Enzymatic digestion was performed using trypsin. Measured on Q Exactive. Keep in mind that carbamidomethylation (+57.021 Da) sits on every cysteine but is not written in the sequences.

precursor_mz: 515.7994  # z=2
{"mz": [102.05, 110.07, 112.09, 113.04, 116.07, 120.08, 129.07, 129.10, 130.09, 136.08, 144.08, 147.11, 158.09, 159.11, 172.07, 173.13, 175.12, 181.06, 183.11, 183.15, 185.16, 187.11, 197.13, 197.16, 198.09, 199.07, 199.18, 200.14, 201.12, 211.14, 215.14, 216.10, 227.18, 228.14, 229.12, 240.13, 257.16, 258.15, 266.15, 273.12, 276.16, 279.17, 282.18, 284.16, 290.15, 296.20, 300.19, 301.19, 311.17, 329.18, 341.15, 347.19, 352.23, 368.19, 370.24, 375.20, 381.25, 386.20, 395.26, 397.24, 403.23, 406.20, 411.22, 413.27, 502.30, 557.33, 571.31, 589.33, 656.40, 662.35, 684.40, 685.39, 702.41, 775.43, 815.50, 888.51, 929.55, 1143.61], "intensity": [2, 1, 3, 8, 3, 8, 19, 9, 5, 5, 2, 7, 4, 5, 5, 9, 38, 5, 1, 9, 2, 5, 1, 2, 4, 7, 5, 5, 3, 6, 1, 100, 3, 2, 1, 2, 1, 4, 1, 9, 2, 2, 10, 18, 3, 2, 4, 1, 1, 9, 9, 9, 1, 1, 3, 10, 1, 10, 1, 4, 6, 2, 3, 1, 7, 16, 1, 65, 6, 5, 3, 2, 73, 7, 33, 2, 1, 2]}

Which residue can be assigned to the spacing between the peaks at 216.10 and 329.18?
The match is leucine or isoleucine (L/I): gap 113.08, residue mass 113.08.

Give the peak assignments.
112.09 (immonium R-NH3), 158.09 (y(1)-NH3+), 159.11 (SV-CO internal), 173.13 (LS-CO internal), 175.12 (y(1)+), 183.11 (LS-H2O internal), 187.11 (SV internal), 198.09 (b(2)-H2O+), 199.07 (b(2)-NH3+), 199.18 (IL-CO internal), 200.14 (NI-CO internal), 201.12 (LS internal), 216.10 (b(2)+), 227.18 (IL internal), 228.14 (NI internal), 229.12 (LD internal), 273.12 (y(2)-NH3+), 282.18 (LSV-H2O internal), 290.15 (y(2)+), 300.19 (LSV internal), 311.17 (b(3)-H2O+), 329.18 (b(3)+), 386.20 (y(3)-NH3+), 403.23 (y(3)+), 502.30 (y(4)+), 589.33 (y(5)+), 684.40 (y(6)-H2O+), 685.39 (y(6)-NH3+), 702.41 (y(6)+), 815.50 (y(7)+)

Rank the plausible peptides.
1. TNILSVLDR, near certain
Likely interfering peptide: KQIYELIVPIAEK [z=3] - 147.11 (y(1)+), 257.16 (b(2)+), 276.16 (y(2)+), 347.19 (y(3)+), 370.24 (b(3)+), 557.33 (y(5)+), 656.40 (y(6)+), 662.35 (b(5)+), 888.51 (b(7)+)